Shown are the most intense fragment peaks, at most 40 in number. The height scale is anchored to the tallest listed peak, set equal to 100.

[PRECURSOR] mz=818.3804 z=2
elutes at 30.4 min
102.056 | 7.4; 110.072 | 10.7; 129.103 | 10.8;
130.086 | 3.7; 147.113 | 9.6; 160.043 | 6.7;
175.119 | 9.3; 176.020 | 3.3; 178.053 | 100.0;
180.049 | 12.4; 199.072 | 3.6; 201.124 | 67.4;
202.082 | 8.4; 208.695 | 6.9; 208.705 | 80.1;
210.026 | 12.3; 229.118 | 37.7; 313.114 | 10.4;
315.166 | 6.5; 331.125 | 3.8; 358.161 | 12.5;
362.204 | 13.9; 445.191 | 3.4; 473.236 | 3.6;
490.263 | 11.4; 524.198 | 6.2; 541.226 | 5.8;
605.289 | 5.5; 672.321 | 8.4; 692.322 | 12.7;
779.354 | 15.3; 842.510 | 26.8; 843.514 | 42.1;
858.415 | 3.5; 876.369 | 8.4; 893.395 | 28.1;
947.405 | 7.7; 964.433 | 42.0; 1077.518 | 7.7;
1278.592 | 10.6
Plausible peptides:
- DLESNLANSSDQSQK | very strong
Chemical formula: C64H106N20O30; Theoretical neutral mass: 1634.7384 Da; Intensity explained: 53%; Bond coverage: 12 of 14; Measured neutral mass: 1634.746 Da
Annotation:
immonium E 102.056
y1-H2O 129.103
y1-NH3 130.086
y1 147.113
a2 201.124
int. SN 202.082
b2 229.118
int. ESN-H2O 313.114
int. SNL 315.166
int. ESN 331.125
b3 358.161
y3 362.204
b4 445.191
y4-NH3 473.236
y4 490.263
b5-H2O 541.226
y5 605.289
b6 672.321
y6 692.322
y7 779.354
y8-NH3 876.369
y8 893.395
y9-NH3 947.405
y9 964.433
y10 1077.518
y12 1278.592

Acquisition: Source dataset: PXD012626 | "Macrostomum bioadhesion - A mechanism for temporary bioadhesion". The origin of the sample is Macrostomum lignano. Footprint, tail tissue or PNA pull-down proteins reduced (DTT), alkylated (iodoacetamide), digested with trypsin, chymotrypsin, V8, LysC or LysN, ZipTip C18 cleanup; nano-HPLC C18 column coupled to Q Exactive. The digestion used trypsin. Run on Q Exactive, fragmented with HCD.